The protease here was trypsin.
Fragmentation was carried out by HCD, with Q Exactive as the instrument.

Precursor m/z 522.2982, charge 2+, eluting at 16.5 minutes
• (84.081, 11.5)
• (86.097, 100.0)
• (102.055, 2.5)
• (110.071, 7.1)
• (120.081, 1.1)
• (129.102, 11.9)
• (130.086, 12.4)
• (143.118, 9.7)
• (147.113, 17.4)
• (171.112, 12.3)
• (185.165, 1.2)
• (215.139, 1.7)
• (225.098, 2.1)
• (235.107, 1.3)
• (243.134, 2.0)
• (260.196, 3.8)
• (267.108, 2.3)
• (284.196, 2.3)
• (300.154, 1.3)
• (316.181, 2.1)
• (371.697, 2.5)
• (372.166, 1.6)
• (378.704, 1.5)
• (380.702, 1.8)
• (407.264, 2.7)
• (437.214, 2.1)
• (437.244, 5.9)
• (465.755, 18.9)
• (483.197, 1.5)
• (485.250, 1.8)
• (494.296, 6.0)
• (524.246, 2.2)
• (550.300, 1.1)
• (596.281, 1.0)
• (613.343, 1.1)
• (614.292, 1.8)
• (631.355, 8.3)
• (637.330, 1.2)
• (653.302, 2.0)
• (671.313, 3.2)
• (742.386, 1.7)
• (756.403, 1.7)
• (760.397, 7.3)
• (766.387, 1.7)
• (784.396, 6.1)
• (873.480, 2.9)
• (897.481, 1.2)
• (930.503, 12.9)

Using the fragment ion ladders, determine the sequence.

With a charge of 2+, the precursor at m/z 522.2982 amounts to 1042.582 Da as a neutral molecule.

y series, read from the C-terminus, beginning at water plus a proton (19.018):
y1 147.113: +128.095 = K
y2 260.196: +113.083 = L/I
y3 407.264: +147.068 = F
y4 494.296: +87.032 = S
y5 631.355: +137.059 = H
y6 760.397: +129.042 = E
y7 873.480: +113.083 = L/I
y8 930.503: +57.023 = G
Remainder from the last y ion to MH+: 113.09 = L/I

With a proton (1.007) as the starting point, the b ladder from the N-terminus reads:
b2 171.112: +170.105 = possibly A + V, or G + L/I
b3 284.196: +113.084 = L/I
b5 550.300: +266.104 = possibly E + H
b6 637.330: +87.030 = S
b7 784.396: +147.066 = F
b8 897.481: +113.085 = L/I
Last b ion to whole peptide (MH+, less water): 128.10 = K

Peptide matched to the spectrum: IGLEHSFLK, computed mass 1042.581 Da. The masses do not tell L from I, so that choice is not read from the ladders.

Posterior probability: 0.99
Fragment annotation: {"imm(K-NH3)": 84.08, "imm(L/I)": 86.10, "imm(E)": 102.06, "imm(H)": 110.07, "imm(F)": 120.08, "y1-H2O": 129.10, "y1-NH3": 130.09, "a2": 143.12, "y1": 147.11, "b2": 171.11, "int. LE-CO": 215.14, "int. HS": 225.10, "int. SF": 235.11, "int. LE": 243.13, "y2": 260.20, "int. EH": 267.11, "b3": 284.20, "int. GLE": 300.15, "y5^2": 316.18, "y6-H2O^2": 371.70, "int. HSF": 372.17, "y6^2": 380.70, "y3": 407.26, "int. GLEH": 437.21, "y7^2": 437.24, "y8^2": 465.76, "int. HSFL": 485.25, "y4": 494.30, "b5": 550.30, "y5-H2O": 613.34, "y5": 631.36, "b6": 637.33, "y6-H2O": 742.39, "a7": 756.40, "y6": 760.40, "b7-H2O": 766.39, "b7": 784.40, "y7": 873.48, "b8": 897.48, "y8": 930.50}